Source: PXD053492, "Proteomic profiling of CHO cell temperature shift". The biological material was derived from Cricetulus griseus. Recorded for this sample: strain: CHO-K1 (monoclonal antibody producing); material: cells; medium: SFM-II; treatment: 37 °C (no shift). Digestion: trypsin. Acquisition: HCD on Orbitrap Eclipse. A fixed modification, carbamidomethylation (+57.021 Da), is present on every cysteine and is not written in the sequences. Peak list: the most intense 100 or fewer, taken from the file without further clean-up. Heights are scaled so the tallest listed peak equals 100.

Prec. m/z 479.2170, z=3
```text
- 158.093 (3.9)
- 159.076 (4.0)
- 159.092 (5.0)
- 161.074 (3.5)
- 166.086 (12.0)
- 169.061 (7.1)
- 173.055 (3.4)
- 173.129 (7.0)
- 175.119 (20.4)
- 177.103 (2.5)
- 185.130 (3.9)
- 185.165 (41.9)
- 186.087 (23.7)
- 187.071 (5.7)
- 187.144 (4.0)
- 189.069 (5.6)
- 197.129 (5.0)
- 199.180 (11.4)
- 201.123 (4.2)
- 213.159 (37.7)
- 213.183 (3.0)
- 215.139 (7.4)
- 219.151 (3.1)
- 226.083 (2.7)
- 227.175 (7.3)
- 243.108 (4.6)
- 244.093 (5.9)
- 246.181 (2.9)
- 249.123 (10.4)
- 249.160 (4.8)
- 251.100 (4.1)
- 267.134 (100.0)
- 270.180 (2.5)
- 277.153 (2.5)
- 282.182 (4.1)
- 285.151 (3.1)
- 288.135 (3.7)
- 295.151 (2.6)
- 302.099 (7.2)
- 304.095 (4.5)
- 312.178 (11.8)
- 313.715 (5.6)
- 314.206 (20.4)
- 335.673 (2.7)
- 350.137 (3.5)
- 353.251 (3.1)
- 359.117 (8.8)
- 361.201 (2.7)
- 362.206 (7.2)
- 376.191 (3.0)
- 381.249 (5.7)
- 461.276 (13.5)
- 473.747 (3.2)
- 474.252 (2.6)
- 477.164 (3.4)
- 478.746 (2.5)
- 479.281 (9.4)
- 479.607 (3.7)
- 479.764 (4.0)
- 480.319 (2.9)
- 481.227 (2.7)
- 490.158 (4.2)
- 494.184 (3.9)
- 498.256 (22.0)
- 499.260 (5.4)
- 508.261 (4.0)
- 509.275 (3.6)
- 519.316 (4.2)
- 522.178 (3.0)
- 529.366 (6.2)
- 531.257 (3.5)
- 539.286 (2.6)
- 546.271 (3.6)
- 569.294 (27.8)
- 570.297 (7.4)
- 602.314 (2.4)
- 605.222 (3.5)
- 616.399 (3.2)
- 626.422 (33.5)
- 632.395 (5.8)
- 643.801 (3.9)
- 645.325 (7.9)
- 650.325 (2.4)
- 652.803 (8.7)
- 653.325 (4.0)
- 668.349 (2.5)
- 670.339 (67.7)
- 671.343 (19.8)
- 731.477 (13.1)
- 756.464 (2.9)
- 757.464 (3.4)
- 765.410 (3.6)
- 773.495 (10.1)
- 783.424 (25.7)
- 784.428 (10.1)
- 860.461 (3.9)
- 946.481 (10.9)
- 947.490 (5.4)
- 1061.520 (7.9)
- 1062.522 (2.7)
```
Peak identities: [(158.093, "y1-NH3"), (159.092, "immonium W"), (161.074, "a2"), (175.119, "y1"), (189.069, "b2"), (244.093, "GDA internal"), (285.151, "y4++"), (295.151, "y2-NH3"), (302.099, "DAD internal"), (304.095, "b3"), (312.178, "y2"), (335.673, "y5++"), (359.117, "GDAD internal"), (473.747, "y7++"), (474.252, "y7++ M+1"), (481.227, "y3-NH3"), (490.158, "b5"), (498.256, "y3"), (499.260, "y3 M+1"), (531.257, "y8++"), (569.294, "y4"), (570.297, "y4 M+1"), (643.801, "y11-H2O++"), (652.803, "y11++"), (670.339, "y5"), (671.343, "y5 M+1"), (765.410, "y6-H2O"), (783.424, "y6"), (784.428, "y6 M+1"), (946.481, "y7"), (947.490, "y7 M+1"), (1061.520, "y8"), (1062.522, "y8 M+1")]
Possible identities:
- MGDADYLTAWHR 99%
PTMs: none; Theoretical neutral mass: 1434.6350 Da; Precursor error: -4.1 ppm; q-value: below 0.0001; Residues whose order the peaks leave open: none